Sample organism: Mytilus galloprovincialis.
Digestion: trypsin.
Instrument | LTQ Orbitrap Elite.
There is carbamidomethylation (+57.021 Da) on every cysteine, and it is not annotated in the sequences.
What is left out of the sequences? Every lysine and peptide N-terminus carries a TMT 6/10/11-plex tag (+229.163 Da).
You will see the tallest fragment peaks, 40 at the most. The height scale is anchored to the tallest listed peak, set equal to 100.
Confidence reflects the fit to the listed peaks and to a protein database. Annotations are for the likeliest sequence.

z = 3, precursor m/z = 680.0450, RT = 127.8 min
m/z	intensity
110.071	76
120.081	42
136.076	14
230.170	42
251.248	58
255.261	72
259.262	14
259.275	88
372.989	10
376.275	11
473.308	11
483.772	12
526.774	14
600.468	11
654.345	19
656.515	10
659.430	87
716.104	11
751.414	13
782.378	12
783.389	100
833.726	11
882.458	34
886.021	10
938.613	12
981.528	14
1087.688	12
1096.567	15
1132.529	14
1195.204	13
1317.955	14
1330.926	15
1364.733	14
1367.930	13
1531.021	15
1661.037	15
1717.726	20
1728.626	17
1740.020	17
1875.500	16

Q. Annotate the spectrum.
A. 376.275 is y1+ +K | 659.430 is y4+ +PSV | 654.345 is b4+ | 783.389 is b5+ +E | 882.458 is b6+ +V | 981.528 is b7+ +V | 110.071 is imm H | 120.081 is imm F | 136.076 is imm Y | 230.170 is tag ion

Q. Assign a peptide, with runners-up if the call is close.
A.
1. GGYFEVVNFHPSVK, 99%

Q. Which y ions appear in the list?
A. y1 and y4.

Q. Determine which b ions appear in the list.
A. b4, b5, b6 and b7.

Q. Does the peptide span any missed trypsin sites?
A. No, none.